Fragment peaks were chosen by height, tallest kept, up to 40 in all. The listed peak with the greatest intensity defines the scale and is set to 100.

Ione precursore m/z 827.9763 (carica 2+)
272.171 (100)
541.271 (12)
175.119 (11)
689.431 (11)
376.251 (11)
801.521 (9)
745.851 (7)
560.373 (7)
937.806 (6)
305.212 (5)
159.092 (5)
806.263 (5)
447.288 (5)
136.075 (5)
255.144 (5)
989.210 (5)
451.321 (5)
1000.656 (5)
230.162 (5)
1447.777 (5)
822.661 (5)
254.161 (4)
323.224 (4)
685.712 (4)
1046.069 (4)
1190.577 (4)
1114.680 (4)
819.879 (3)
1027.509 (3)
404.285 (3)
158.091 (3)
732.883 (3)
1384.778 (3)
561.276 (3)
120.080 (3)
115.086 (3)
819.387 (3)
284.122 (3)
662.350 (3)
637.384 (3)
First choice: [TMTpro]-AALQLVVDPGDPR
Probability correct: 99%
Elemental formula: C67[13C]7H124N18[15N]2O22; Mass error: +0.4 ppm; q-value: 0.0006; Taxon: Homo sapiens; Observed mass: 1653.938 Da; Residues the ladder does not order: Q4-L5, V6-D8, P9-D11
Peak annotations: 158.091 (y1-NH3), 175.119 (y1), 254.161 (y2-H2O), 255.144 (y2-NH3), 272.171 (y2), 305.212 (cleaved tag), 376.251 (b1), 447.288 (b2), 541.271 (y5), 560.373 (b3), 801.521 (b5), 1114.680 (b8)

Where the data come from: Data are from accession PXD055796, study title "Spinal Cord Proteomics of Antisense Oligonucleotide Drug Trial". Sample source (organism): Homo sapiens. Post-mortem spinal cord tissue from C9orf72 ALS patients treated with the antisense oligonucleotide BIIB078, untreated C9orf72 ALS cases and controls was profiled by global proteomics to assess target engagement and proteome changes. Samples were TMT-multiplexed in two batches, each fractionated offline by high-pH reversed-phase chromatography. Enzyme used for proteolysis: trypsin. Fragmentation was carried out by HCD, with Orbitrap Astral as the instrument.